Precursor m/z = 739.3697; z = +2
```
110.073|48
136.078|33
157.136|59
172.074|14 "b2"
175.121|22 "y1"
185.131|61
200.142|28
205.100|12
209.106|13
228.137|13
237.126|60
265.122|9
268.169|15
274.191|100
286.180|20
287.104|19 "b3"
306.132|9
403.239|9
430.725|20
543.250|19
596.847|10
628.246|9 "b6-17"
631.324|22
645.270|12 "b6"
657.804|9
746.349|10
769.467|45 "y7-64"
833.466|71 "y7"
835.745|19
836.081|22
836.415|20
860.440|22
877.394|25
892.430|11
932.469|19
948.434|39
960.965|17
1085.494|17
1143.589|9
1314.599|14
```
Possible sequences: {"NGDMNLPVTTIM(ox)R": "90%"}
PTMs: oxidation on M12; Theoretical neutral mass: 1476.7065 Da; Matched intensity: 19%; Bond coverage: 4 of 12; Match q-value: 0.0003; Stretches of unproven order: N1-G2, M4-L6, P7-M12
Apparently also in the isolation window: LATYGTGQQLHAGDLIGTAHAMDQNDVR (4+, m/z 739.12): b2 185.131, y2 274.191, b3 286.180, y5 631.324, y6 746.349, y7 877.394, y8 948.434, y9 1085.494, y12 1314.599

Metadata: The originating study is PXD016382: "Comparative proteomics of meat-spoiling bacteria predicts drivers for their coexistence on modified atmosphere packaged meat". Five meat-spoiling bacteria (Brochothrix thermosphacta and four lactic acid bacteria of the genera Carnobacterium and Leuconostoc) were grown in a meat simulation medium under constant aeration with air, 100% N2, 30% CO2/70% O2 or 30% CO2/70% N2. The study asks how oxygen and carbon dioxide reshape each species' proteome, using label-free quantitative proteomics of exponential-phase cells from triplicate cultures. Experimental condition: material: bacterial cells; medium: meat simulation medium; time: exponential growth phase. The protease here was trypsin. Acquisition: HCD on Q Exactive HF-X.